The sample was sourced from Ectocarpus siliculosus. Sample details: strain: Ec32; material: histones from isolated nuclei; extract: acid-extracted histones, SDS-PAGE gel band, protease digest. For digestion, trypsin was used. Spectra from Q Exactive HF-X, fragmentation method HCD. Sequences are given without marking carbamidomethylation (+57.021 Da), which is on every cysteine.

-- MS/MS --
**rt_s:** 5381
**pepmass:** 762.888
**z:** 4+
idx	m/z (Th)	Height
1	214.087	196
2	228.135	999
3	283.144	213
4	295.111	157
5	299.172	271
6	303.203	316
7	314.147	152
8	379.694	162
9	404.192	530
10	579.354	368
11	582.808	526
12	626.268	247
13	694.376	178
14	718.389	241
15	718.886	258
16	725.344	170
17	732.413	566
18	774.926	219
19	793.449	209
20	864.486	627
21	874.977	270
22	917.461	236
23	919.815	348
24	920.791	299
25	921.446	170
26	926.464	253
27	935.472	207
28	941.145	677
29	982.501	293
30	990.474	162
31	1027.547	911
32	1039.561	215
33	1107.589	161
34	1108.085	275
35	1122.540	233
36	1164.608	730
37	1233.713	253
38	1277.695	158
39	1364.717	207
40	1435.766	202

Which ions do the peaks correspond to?
303.203: y3 +GVK, 579.354: y5 +YL, 694.376: y6 +D, 793.449: y7 +V, 864.486: y8 +A, 1027.547: y9 +Y, 1164.608: y10 +H, 582.808: y10++, 1277.695: y11 +L, 1364.717: y12 +S, 1435.766: y13 +A, 718.389: y13++, 774.926: y14++ +L, 874.977: y16++ +SI, 1107.589: y20++, 917.461: y24+++, 941.145: y25+++ +A, 228.135: b2 +NI, 299.172: b3 +A, 295.111: int. FM[+15.9949], 314.147: int. ANQ, 718.886: y13++ M+1, 1108.085: y20++ M+1

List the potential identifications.
NIANQFM[+15.9949]HNDVSILASLHYAVDYLGVK 99%

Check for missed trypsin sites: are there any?
Count: 0.

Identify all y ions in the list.
y3, y5, y6, y7, y8, y9, y10, y11, y12, y13, y14, y16, y20, y24 and y25.

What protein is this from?
carbonic anhydrase (Esi_0368_0022, D8LLJ1), residues 239 to 265.

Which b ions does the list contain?
b2 and b3.